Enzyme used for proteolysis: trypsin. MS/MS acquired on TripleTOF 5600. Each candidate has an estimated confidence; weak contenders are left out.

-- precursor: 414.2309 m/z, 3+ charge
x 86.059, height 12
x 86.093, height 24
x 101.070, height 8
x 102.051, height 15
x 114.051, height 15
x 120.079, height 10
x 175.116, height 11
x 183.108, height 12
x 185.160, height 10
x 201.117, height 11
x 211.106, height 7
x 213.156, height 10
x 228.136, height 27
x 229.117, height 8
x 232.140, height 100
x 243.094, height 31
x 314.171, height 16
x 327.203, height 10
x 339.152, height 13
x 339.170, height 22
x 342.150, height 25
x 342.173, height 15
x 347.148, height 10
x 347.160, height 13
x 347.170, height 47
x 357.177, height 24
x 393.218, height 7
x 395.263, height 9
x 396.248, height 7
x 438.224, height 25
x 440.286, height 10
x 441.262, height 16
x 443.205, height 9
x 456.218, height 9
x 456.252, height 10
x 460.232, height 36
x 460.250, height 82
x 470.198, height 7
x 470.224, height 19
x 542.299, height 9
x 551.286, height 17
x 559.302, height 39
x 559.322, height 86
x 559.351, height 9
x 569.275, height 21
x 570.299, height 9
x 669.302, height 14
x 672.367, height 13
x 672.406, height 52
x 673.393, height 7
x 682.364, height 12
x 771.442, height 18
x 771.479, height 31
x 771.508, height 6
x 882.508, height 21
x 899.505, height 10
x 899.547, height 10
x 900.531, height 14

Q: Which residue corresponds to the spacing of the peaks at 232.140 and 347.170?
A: Gap 115.030: aspartate (D), residue mass 115.027.

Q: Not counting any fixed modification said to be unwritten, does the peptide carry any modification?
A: Yes. Reportable: acetylation on the N-terminus.

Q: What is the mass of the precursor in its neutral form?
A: Neutral mass: 1239.671 Da; formula: (m/z − 1.00728) × 3.

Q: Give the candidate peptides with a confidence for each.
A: (+42.01)-AEVQVLVLDGR (99%)

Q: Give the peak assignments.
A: {"86.06": "a(1)", "101.07": "Q immonium", "175.12": "y(1)", "211.11": "int(EV-H2O)", "228.14": "int(VQ)", "229.12": "int(EV)", "232.14": "y(2)", "243.09": "b(2)", "314.17": "a(3)", "327.20": "int(VQV)", "347.17": "y(3)", "357.18": "int(EVQ)", "440.29": "int(VQVL)", "441.26": "y(8)-H2O 2+", "460.25": "y(4)", "470.22": "b(4)", "542.30": "y(5)-NH3", "551.29": "b(5)-H2O", "559.32": "y(5)", "672.41": "y(6)", "682.36": "b(6)", "771.48": "y(7)", "882.51": "y(8)-NH3", "899.55": "y(8)"}

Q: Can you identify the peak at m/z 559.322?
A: The ion y(5) gives the peak at m/z 559.322; it corresponds to the last 5 residues (VLDGR), charge 1+.

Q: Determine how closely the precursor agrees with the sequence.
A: The mass error is -9.2 ppm, as the calculated m/z is 414.2347.

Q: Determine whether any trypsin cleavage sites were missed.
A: Zero.

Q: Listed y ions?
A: y1, y2, y3, y4, y5, y6, y7 and y8.